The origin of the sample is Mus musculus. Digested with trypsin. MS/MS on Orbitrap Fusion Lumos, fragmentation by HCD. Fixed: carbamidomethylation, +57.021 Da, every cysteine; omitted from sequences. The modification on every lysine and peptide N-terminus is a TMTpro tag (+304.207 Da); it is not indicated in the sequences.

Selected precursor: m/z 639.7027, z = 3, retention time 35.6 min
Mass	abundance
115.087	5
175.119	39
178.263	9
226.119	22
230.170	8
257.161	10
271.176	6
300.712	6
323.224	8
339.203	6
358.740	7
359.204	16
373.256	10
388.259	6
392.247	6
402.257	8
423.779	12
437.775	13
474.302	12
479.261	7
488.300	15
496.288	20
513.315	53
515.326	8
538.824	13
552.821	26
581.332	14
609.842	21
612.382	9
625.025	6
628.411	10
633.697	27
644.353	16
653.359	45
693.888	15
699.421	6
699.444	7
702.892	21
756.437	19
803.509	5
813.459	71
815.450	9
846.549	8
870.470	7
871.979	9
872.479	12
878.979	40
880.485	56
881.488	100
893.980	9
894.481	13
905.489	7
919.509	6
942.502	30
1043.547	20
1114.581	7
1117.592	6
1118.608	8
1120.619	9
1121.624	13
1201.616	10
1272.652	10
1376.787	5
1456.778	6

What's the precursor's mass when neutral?
1916.086 Da [(m/z − 1.00728) × 3].

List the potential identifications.
RAIASATEGGSVPQIR
P(correct): 0.99

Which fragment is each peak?
175.12 y1, 226.12 int. PQ, 257.16 y4++, 271.18 y2-NH3, 323.22 b3++, 339.20 int. PQI, 358.74 b4++, 402.26 b5++, 437.78 b6++, 488.30 b7++, 496.29 y4-NH3, 513.32 y4, 515.33 b2-NH3, 552.82 b8++, 581.33 b9++, 609.84 b10++, 612.38 y5, 628.41 b3-NH3, 633.70 parent-H2O+++, 644.35 b11-H2O++, 653.36 b11++, 693.89 b12-H2O++, 699.42 y6, 699.44 b4-NH3, 702.89 b12++, 756.44 y7, 803.51 b5, 813.46 y8, 815.45 b14++, 942.50 y9, 1043.55 y10, 1114.58 y11, 1201.62 y12, 1272.65 y13, 1456.78 y15

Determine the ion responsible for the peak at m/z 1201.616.
m/z 1201.616 corresponds to y12, i.e. the last 12 residues (SATEGGSVPQIR), charge 1+.

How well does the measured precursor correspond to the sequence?
The deviation from the calculated m/z of 639.6994 is +5.1 ppm.

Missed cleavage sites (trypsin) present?
The chain stayed uncut after R1, which makes 1.

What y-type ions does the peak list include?
y1, y4, y5, y6, y7, y8, y9, y10, y11, y12, y13 and y15.